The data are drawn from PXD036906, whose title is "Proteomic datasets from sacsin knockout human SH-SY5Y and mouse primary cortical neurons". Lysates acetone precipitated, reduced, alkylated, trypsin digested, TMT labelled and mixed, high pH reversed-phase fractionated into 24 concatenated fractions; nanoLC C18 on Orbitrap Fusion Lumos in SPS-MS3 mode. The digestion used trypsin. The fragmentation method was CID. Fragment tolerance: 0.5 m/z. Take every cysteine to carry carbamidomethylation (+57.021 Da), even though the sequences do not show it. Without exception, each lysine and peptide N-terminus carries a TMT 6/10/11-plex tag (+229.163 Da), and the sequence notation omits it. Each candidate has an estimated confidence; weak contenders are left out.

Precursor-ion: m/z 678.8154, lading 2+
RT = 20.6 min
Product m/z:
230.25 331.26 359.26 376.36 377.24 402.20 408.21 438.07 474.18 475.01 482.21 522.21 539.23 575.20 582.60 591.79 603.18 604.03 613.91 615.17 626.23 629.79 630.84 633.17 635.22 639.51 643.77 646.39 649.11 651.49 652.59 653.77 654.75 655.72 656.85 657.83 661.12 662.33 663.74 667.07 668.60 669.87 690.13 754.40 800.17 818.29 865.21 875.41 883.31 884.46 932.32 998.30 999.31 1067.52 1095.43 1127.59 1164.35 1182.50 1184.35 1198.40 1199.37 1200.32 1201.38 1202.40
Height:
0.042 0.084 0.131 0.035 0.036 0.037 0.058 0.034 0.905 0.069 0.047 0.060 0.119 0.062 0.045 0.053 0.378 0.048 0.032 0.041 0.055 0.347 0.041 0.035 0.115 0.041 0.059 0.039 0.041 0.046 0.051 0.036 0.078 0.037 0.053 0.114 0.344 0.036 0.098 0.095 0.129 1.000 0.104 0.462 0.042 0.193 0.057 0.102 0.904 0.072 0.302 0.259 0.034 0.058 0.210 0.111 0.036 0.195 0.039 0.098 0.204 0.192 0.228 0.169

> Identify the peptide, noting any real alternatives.
EDESQGGYSR
Certainty: 0.99

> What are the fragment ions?
mz,ion
482.21,y4
539.23,y5
754.40,y7
883.31,y8
998.30,y9
359.26,b1
474.18,b2
603.18,b3
690.13,b4
818.29,b5
875.41,b6
932.32,b7
1095.43,b8
1182.50,b9
408.21,y3-NH3
522.21,y5-NH3
1164.35,b9-H2O
331.26,a1
575.20,a3
1067.52,a8
669.87,parent-H2O^2
475.01,b2 M+1
604.03,b3 M+1
884.46,y8 M+1
999.31,y9 M+1

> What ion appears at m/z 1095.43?
m/z 1095.43: b8, the first 8 residues (EDESQGGY), charge 1+.

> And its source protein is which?
DnaJ homolog subfamily C member 17 (Dnajc17, Q91WT4), residues 182 to 191.

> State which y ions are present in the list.
y4, y5, y7, y8 and y9.

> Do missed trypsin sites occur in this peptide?
The peptide contains none.